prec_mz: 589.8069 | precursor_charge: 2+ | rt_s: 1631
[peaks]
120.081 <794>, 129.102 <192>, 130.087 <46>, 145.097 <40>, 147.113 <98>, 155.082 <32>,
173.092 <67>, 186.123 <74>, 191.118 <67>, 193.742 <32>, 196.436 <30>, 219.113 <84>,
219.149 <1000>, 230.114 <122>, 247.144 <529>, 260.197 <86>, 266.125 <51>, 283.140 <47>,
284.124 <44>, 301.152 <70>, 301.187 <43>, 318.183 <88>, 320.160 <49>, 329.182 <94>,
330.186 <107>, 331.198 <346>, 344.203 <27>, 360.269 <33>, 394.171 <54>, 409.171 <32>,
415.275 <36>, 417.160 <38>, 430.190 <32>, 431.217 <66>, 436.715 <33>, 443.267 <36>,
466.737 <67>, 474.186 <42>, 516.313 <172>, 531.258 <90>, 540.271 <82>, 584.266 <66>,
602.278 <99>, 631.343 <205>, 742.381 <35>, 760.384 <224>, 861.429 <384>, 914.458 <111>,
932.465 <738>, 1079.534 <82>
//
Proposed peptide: VFATEDGKPSK
Reliability: 0.99
Chemical formula: C52H83N13O18
Calculated monoisotopic mass: 1177.5979 Da
Share of listed intensity explained: 83%
Observed mass: 1177.599 Da
Marked peaks: {"120.081": "imm F", "129.102": "y1-18", "130.087": "y1-17", "145.097": "AT-28 internal", "147.113": "y1", "155.082": "AT-18 internal", "173.092": "AT internal", "186.123": "GK internal", "191.118": "FA-28 internal", "219.113": "FA internal", "219.149": "a2", "247.144": "b2", "301.152": "DGK internal", "318.183": "b3", "320.160": "FAT internal", "331.198": "y3", "417.160": "ATED internal", "430.190": "EDGK internal", "431.217": "y8(2+)", "466.737": "y9(2+)", "516.313": "y5", "540.271": "y10(2+)", "631.343": "y6", "742.381": "y7-18", "760.384": "y7", "861.429": "y8", "914.458": "y9-18", "932.465": "y9", "1079.534": "y10"}

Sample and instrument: Digestion of the proteins employed trypsin. Run on Q Exactive, fragmented with HCD.